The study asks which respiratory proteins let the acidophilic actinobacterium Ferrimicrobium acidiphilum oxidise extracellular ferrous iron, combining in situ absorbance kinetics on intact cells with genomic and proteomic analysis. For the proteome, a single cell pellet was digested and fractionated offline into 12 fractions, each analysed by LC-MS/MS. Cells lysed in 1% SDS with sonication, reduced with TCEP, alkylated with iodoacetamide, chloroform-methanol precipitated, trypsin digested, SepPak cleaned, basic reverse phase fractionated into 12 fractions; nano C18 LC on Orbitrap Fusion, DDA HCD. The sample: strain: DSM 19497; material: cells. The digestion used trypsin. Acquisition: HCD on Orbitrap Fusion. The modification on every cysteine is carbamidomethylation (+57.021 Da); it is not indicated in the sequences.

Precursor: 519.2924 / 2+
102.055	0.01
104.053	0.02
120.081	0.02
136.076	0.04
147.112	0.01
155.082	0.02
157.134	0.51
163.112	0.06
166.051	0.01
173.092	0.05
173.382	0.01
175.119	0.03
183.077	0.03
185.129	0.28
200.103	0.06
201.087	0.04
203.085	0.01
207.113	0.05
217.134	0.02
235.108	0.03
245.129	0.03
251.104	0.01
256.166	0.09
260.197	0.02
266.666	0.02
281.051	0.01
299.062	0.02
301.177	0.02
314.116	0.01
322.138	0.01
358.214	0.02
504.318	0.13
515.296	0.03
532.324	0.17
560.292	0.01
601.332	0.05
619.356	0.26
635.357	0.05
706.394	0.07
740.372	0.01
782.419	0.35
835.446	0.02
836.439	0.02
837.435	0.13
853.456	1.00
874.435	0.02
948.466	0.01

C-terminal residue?
It is arginine (R).

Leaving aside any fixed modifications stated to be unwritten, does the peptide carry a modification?
No, nothing to report.

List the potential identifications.
AIAYSPFLR
Posterior probability: 0.99
Other contenders: -

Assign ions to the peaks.
Imm-F	120.081
Imm-Y	136.076
a2	157.134
y1	175.119
b2	185.129
int AY-CO	207.113
int PF-CO	217.134
int AY	235.108
int PF	245.129
int YS	251.104
b3	256.166
y4^2	266.666
y5-H2O^2	301.177
int AYS	322.138
int PFL	358.214
y4-NH3	515.296
y4	532.324
y5	619.356
y6	782.419
y7-H2O	835.446
y7	853.456
Apparently also in the isolation window: AQMAMPFLK (2+), giving y1 147.112, b2 200.103, y2 260.197, y4 504.318, y5 635.357, y6 706.394, y7 837.435